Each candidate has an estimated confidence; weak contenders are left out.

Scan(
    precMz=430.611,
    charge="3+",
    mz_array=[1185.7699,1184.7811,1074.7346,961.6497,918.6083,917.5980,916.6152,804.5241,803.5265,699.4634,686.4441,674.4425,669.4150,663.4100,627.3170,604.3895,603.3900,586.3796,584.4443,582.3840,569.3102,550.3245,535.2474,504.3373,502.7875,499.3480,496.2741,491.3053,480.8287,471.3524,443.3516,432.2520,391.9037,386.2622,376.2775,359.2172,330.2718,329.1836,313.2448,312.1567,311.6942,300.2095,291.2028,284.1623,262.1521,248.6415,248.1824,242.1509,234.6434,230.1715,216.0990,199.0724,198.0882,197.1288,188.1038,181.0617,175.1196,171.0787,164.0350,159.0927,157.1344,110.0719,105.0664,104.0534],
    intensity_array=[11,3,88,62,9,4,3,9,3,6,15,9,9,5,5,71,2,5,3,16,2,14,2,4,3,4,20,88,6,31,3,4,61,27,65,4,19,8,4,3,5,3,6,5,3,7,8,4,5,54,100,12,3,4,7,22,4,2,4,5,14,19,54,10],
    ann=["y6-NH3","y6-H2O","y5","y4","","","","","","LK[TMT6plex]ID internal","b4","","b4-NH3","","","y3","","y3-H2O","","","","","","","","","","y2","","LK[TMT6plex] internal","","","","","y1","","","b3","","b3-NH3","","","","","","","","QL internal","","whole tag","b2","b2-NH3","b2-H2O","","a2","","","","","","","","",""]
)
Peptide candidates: {"SQLK[TMT6plex]IDK[TMT6plex]": "99%"}
Calculated monoisotopic mass: 1288.8120 Da | Share of listed intensity explained: 60% | Protein match: Cytochrome b-c1 complex subunit 2, mitochondrial (Uqcrc2, Q9DB77) | Residues the ladder does not order: S1-Q2

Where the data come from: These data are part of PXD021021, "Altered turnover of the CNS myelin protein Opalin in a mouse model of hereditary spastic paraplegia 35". Sample from Mus musculus. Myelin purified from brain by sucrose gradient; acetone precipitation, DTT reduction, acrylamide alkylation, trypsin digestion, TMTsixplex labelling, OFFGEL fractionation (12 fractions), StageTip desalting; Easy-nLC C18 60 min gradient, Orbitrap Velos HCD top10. Recorded for this sample: material: brain myelin; mixed conditions: wild type and FA2H knockout at 6, 13 and 17 months. Cleavage enzyme: trypsin. These spectra were measured on LTQ Orbitrap Velos. Where isotope peaks gave a fragment's charge, it was converted to its singly charged m/z.